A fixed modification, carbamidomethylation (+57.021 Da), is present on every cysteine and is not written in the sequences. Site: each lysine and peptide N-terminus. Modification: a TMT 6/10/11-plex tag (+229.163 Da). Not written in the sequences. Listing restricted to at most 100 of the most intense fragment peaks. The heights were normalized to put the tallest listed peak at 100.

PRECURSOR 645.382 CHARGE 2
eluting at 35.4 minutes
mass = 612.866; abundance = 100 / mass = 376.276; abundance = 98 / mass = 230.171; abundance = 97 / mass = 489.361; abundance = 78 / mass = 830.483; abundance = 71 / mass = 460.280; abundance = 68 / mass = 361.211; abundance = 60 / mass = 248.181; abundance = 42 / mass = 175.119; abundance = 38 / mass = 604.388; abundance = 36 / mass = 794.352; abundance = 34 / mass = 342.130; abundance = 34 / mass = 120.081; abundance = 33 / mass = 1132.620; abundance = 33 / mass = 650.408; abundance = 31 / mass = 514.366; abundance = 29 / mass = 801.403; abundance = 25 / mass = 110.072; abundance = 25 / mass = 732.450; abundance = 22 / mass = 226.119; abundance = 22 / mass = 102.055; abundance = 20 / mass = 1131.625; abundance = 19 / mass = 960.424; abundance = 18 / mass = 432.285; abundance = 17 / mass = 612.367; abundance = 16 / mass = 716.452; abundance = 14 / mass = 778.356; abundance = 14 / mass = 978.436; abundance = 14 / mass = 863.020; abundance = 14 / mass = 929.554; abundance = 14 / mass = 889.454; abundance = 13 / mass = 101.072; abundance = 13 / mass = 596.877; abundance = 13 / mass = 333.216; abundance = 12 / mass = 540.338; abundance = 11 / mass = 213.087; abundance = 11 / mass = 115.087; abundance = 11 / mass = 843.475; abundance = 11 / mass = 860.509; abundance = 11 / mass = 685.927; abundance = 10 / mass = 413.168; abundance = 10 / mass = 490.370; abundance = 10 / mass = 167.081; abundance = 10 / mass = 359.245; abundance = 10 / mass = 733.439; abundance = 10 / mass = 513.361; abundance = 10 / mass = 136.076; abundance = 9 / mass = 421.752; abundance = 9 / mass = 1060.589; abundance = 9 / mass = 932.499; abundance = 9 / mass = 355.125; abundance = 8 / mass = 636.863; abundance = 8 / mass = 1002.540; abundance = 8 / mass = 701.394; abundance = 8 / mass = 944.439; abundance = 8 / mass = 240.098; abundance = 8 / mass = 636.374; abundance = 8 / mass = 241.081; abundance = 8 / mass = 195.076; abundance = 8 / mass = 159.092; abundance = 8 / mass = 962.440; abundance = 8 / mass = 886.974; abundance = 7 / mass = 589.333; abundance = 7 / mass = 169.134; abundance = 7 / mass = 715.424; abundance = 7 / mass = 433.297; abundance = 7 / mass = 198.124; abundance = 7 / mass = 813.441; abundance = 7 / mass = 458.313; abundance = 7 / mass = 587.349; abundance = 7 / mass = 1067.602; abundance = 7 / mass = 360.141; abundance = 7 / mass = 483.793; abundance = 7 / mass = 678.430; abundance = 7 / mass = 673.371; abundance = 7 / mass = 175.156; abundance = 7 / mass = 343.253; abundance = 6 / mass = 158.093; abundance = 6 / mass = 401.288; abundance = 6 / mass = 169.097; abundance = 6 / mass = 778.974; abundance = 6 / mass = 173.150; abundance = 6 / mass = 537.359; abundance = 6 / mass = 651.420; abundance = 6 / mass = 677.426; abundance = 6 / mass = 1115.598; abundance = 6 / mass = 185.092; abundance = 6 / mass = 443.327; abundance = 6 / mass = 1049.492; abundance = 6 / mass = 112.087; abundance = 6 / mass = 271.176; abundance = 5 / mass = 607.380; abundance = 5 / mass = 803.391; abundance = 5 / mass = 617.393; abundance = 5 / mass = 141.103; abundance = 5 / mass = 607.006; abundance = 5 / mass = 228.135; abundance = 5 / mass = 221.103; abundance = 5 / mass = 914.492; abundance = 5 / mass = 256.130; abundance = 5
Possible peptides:
- MVPEDIK (99%)
Elemental formula: C52[13C]8H102N10[15N]2O16S; Monoisotopic mass: 1288.7467 Da; Cleavages seen: 5 of 6; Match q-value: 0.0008; Species: Rattus norvegicus
Explained peaks: 102.055 = E immonium; 230.171 = tag ion; 333.216 = a1; 342.130 = internal PED; 361.211 = b1; 376.276 = y1; 432.285 = a2; 460.280 = b2; 489.361 = y2; 604.388 = y3; 636.374 = prec-H2O^2; 636.863 = prec-NH3^2; 715.424 = y4-H2O; 801.403 = b5; 830.483 = y5; 914.492 = b6; 929.554 = y6

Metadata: Species: Rattus norvegicus. The sample: material: adenohypophysis; multiplexed conditions: negative control and GnRH (gonadorelin) treated. Digestion protease: trypsin. Instrument: Q Exactive HF (fragmentation by HCD).